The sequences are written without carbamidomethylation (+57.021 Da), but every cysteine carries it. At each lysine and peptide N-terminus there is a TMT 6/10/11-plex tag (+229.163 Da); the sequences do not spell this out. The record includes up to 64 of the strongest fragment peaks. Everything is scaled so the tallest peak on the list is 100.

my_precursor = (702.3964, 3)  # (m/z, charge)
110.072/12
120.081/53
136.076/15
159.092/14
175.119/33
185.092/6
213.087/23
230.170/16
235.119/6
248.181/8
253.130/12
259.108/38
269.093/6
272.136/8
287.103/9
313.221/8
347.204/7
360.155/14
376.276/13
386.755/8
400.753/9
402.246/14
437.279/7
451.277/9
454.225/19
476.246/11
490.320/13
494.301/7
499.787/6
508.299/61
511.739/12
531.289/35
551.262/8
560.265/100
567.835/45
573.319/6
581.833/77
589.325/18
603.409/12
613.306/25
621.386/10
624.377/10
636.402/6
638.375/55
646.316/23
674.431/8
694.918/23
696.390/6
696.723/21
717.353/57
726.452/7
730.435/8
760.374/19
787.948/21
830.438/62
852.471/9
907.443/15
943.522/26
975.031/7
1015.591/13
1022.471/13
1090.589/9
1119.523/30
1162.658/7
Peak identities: 120.081: immonium F; 175.119: y1; 230.170: tag ion; 272.136: y2-NH3; 400.753: b5^2; 402.246: y3; 451.277: b6^2; 499.787: b7-NH3^2; 508.299: b7^2; 531.289: y4; 573.319: b8-NH3^2; 581.833: b8^2; 636.402: b4-NH3; 638.375: b9^2; 646.316: y5; 694.918: b10^2; 696.390: precursor-H2O^3; 696.723: precursor-NH3^3; 717.353: y6; 730.435: b11^2; 787.948: b12^2; 830.438: y7; 852.471: b13^2; 943.522: y8; 1015.591: b7; 1090.589: y9; 1162.658: b8
Top hit: RGPIFTNFLLADEINR
Posterior probability: 99%
Theoretical neutral mass: 2104.1632 Da
Backbone bonds with an ion: 10 of 15
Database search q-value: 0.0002
Order taken from the database: R1-F5, I14-N15

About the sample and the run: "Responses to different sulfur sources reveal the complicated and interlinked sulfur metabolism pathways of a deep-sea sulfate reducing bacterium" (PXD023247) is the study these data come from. Species: Oceanidesulfovibrio marinus. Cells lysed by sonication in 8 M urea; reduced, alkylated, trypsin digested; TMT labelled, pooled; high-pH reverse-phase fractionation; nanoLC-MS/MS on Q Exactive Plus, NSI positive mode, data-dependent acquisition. The sample: run type: fraction series; strain: CS1; material: cells. Enzyme: trypsin. The mass spectrometer used was Q Exactive Plus, with HCD as the fragmentation method.